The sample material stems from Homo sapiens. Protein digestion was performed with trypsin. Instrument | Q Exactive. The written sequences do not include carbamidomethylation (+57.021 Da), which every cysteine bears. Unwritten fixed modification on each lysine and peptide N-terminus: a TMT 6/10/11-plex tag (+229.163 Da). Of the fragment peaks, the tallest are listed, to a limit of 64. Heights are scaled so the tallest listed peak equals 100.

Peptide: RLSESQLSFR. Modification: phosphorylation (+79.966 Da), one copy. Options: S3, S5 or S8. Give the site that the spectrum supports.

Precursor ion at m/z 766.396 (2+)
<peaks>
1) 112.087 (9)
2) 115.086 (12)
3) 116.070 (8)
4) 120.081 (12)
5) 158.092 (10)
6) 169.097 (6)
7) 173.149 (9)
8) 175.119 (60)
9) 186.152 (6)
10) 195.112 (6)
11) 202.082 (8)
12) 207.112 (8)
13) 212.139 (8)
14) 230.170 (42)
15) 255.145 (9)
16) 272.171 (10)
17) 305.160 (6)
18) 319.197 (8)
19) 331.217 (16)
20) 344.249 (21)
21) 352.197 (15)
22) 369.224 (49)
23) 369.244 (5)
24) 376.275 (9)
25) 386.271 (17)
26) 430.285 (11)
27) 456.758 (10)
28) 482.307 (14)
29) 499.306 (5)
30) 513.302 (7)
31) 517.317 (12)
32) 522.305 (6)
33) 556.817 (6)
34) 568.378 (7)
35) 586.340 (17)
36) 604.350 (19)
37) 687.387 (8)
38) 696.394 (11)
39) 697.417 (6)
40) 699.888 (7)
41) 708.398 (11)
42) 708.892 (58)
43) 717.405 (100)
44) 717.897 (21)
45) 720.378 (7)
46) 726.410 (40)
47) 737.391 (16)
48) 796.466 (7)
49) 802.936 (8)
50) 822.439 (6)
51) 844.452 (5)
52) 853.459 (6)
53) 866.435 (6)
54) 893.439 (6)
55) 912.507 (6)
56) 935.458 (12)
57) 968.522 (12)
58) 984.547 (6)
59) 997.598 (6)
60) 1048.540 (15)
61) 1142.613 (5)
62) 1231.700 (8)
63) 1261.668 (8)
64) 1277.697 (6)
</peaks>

The position is S3, as in RLS[+79.9663]ESQLSFR. Modification at S3 explains y6 at 737.391 and y7 at 866.435; modification at S5 does not. Placement on S3 fits y6 at 737.391 and y7 at 866.435; placement on S8 does not.

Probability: 99%
Peak identities: 175.119 (y1), 522.305 (y4), 737.391 (y6), 866.435 (y7), 386.271 (b1), 158.092 (y1-NH3), 305.160 (y2-NH3), 935.458 (y8-H3PO4), 1048.540 (y9-H3PO4), 568.378 (b3-H3PO4), 697.417 (b4-H3PO4), 912.507 (b6-H3PO4), 456.758 (b6-H3PO4^2), 513.302 (b7-H3PO4^2), 556.817 (b8-H3PO4^2), 717.405 (precursor-H3PO4^2), 112.087 (imm. R-NH3), 120.081 (imm. F), 230.170 (whole tag)